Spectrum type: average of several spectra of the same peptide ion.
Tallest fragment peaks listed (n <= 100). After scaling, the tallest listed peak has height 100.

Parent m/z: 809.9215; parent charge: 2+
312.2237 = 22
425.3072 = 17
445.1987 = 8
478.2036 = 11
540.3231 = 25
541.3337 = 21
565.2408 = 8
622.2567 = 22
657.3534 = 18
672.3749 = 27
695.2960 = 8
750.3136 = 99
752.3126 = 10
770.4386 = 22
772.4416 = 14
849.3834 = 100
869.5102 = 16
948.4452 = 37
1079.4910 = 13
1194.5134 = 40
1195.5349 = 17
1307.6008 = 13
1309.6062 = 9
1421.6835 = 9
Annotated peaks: y4+ at 478.20; y5+ at 565.24; y6+ at 622.26; y8+ at 750.31; y9+ at 849.38; y10+ at 948.45; y11+ at 1079.49; y12+ at 1194.51; y13+ at 1307.60; b3+ at 312.22; b4+ at 425.31; b5+ at 540.32; b7+ at 770.44; b8+ at 869.51; int(DMVV) at 445.20; y12+ iso1 at 1195.53
Peptide matches:
1. VVILDMVVGAGSSDEK, probability 99%
Modifications: none; Elemental formula: C69H119N17O25S; Monoisotopic mass: 1617.8284 Da; Share of listed intensity explained: 80%

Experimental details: This sample is of Zea mays origin. Fragmentation | CID.